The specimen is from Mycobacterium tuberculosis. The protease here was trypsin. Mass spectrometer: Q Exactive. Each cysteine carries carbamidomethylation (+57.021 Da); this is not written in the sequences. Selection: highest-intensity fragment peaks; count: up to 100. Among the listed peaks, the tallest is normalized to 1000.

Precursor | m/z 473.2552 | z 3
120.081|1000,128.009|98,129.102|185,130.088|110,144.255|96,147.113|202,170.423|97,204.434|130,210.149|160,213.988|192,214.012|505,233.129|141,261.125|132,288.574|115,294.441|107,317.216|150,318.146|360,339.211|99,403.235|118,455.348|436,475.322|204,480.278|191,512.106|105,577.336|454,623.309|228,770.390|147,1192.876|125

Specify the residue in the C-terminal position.
Lysine, i.e. K.

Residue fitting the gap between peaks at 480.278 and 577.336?
The gap amounts to 97.058; the matching residue is proline (P) at residue mass 97.053.

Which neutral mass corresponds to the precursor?
That works out to 1416.744 Da: (m/z − 1.00728) × 3.

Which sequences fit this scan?
KFFEAFAPYGLK
Reliability: very strong, 99%

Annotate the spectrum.
147.113 (y1+); 317.216 (y3+); 480.278 (y4+); 577.336 (y5+); 623.309 (b5+); 770.390 (b6+); 129.102 (y1-H2O+); 130.088 (y1-NH3+); 233.129 (int. PY-CO); 261.125 (int. PY); 318.146 (int. PYG); 120.081 (imm(F))

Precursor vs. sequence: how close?
The error is -0.3 ppm, given a calculated m/z of 473.2553.

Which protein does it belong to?
Long-chain-fatty-acid--AMP ligase FadD32 (fadD32, O53580), residues 331 to 342.

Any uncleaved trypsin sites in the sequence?
Missed cleavages: 1; C-terminal to K1.